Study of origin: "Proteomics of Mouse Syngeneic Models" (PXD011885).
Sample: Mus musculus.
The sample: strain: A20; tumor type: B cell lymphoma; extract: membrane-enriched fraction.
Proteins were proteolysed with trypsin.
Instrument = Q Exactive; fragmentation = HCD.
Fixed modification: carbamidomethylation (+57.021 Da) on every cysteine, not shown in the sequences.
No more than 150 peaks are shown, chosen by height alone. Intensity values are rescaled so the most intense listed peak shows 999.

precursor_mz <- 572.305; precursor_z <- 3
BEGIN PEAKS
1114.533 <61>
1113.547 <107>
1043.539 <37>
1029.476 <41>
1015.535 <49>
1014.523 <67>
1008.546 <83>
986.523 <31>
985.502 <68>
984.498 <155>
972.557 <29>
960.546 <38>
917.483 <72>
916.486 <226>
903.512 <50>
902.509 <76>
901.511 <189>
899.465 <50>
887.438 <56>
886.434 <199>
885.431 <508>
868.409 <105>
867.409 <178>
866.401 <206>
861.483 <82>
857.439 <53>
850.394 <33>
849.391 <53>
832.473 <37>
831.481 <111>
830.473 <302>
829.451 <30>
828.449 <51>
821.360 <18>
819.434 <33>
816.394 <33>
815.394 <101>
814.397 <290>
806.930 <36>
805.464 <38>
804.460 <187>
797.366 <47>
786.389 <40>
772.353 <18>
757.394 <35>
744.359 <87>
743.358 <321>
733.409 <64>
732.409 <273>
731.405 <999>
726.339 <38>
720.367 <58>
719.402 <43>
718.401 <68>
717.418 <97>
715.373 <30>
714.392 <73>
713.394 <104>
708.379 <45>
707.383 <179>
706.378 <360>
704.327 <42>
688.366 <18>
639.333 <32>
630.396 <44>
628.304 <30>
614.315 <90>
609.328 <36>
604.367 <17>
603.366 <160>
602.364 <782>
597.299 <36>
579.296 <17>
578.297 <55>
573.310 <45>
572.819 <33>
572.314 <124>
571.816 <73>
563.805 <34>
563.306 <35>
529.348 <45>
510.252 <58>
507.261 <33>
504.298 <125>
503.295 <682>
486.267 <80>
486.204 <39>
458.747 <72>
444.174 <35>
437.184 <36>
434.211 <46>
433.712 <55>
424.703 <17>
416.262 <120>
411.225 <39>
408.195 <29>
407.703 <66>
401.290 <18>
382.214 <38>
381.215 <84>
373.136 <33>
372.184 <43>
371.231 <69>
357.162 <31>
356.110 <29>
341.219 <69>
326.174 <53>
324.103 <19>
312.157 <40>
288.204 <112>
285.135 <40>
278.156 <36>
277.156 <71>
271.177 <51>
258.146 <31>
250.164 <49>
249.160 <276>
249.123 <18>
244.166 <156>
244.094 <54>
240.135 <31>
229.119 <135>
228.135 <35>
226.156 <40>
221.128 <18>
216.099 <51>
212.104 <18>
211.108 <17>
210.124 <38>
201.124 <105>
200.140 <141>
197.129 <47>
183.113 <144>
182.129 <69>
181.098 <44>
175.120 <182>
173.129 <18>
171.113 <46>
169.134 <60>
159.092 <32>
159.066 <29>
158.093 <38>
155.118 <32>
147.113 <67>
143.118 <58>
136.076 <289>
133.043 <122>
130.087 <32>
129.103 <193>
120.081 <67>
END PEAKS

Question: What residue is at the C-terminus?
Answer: Residue: arginine (R).

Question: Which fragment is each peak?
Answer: {"175.120": "y1+ +R", "288.204": "y2+ +L", "416.262": "y3+ +Q", "503.295": "y4+ +S", "602.364": "y5+ +V", "731.405": "y6+ +E", "830.473": "y7+ +V", "901.511": "y8+ +A", "972.557": "y9+ +A", "258.146": "b2+ +KE", "371.231": "b3+ +I", "614.315": "b5+ +DQ", "743.358": "b6+ +E", "372.184": "b6++", "814.397": "b7+ +A", "407.703": "b7++", "885.431": "b8+ +A", "984.498": "b9+ +V", "1113.547": "b10+ +E", "158.093": "y1-NH3+", "271.177": "y2-NH3+", "486.267": "y4-NH3+", "713.394": "y6-H2O+", "240.135": "b2-H2O+", "726.339": "b6-NH3+", "797.366": "b7-NH3+", "857.439": "a8+", "143.118": "int(AV-CO)", "171.113": "int(AV)", "201.124": "int(ID-CO)", "216.099": "int(SQ)", "229.119": "int(ID)", "244.094": "int(DQ)", "373.136": "int(DQE)", "444.174": "int(DQEA)", "504.298": "y4+ isotope", "603.366": "y5+ isotope", "604.367": "y5+ 2nd isotope", "714.392": "y6-H2O+ isotope", "732.409": "y6+ isotope", "733.409": "y6+ 2nd isotope", "744.359": "b6+ isotope", "815.394": "b7+ isotope", "816.394": "b7+ 2nd isotope", "831.481": "y7+ isotope", "886.434": "b8+ isotope", "887.438": "b8+ 2nd isotope", "902.509": "y8+ isotope", "903.512": "y8+ 2nd isotope", "985.502": "b9+ isotope"}

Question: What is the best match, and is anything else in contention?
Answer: KEIDQEAAVEVSQLR
ID confidence: 99%
Probably mixed in: NGQEETVGVSSTQLIR/3 at m/z 573.30, with y3+ 401.290, y4+ 529.348, y5+ 630.396, y7+ 804.460, y9+ 960.546